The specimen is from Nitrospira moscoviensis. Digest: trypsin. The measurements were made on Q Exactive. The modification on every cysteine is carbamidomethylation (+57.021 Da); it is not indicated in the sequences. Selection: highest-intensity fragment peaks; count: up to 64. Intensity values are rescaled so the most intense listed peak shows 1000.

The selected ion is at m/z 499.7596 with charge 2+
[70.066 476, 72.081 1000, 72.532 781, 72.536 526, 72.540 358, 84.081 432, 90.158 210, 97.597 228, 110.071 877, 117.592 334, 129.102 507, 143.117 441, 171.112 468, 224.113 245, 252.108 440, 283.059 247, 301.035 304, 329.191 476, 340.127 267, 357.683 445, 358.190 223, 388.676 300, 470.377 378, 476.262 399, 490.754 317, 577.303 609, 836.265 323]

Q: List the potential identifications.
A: VANHTFPGR - 0.99

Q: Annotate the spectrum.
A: 329.191: y3 | 476.262: y4 | 577.303: y5 | 357.683: y6^2+ | 171.112: b2 | 143.117: a2 | 490.754: precursor-H2O^2+ | 224.113: internal NH-CO | 252.108: internal NH | 70.066: imm. P | 72.081: imm. V | 110.071: imm. H

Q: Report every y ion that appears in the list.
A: y3, y4, y5 and y6.